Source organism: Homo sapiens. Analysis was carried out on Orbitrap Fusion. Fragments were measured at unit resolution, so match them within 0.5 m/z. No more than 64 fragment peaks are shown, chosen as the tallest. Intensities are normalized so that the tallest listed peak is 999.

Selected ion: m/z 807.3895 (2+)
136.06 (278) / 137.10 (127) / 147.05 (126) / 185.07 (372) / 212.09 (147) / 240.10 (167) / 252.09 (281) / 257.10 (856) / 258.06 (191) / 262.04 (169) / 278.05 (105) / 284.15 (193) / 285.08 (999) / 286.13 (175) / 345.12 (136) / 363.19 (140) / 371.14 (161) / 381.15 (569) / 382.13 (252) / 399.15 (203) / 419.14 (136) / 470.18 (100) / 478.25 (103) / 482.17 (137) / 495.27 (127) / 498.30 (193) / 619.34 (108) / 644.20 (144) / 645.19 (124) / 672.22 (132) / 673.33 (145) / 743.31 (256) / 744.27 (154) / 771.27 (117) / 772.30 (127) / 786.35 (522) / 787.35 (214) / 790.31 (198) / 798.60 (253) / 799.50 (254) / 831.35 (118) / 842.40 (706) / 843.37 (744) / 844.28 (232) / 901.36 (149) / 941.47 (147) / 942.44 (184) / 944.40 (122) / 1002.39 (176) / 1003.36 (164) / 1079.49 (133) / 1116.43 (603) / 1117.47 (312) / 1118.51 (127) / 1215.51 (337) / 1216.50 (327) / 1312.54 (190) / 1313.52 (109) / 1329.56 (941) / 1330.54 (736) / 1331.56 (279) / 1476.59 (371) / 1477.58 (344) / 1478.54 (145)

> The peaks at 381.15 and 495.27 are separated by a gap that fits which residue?
Between the peaks lies a gap of 114.12, matching asparagine (N), for which the residue mass is 114.04.

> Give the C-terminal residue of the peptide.
The residue is arginine (R).

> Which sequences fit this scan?
HFNVNTDYQNPVR(+10.01) (very strong, 99%)

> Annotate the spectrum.
Imm-Y 136.06; y1 185.07; a2 257.10; y2 284.15; b2 285.08; y3-18 363.19; a3 371.14; y3 381.15; b3 399.15; a4 470.18; y4-17 478.25; y4 495.27; b4 498.30; y6 786.35; y6 13C 787.35; precursor-18^2 798.60; y7 901.36; y8 1002.39; y9 1116.43; y9 13C 1117.47; y10 1215.51; b11-18 or y11-17 1312.54; y11 1329.56; y12 1476.59; y12 13C 1477.58

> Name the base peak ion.
For m/z 285.08, the assignment is b2: the first 2 residues (HF), charge 1+.